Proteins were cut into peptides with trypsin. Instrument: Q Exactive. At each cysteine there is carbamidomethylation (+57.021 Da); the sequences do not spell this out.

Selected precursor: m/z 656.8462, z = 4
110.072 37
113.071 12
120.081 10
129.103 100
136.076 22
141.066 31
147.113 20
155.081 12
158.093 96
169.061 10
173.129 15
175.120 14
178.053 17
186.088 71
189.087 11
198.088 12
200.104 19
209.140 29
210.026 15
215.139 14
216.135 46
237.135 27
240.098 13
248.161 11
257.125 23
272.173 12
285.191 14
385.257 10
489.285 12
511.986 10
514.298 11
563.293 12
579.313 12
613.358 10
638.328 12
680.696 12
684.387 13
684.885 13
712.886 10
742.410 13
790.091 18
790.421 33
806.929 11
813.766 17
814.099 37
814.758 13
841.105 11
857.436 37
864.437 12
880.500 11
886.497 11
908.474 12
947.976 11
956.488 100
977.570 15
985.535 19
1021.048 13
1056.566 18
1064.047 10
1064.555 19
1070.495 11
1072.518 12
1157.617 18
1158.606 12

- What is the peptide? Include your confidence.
  NAAGAISKPSDSTGPITAKDEVELPR [firm, 99%]

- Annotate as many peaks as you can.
  * 155.081 = int(GP)
* 158.093 = a2+
* 169.061 = b2-NH3+
* 175.120 = y1+
* 186.088 = b2+
* 189.087 = int(ST)
* 200.104 = int(AAG)
* 215.139 = int(IT)
* 216.135 = int(SK)
* 240.098 = b3-NH3+
* 257.125 = b3+
* 272.173 = y2+
* 385.257 = y3+
* 514.298 = y4+
* 579.313 = y10++
* 613.358 = y5+
* 680.696 = y19+++
* 684.387 = y12++
* 684.885 = y12++ iso1
* 712.886 = y13++
* 742.410 = y6+
* 790.091 = y23+++
* 790.421 = y23+++ iso1
* 806.929 = y15++
* 813.766 = y24+++
* 814.099 = y24+++ iso1
* 857.436 = y7+
* 864.437 = y16++
* 947.976 = y18-NH3++
* 956.488 = y18++
* 985.535 = y8+
* 1056.566 = y9+
* 1064.047 = y20++
* 1064.555 = y20++ iso1
* 1157.617 = y10+

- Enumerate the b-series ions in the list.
  b2 and b3.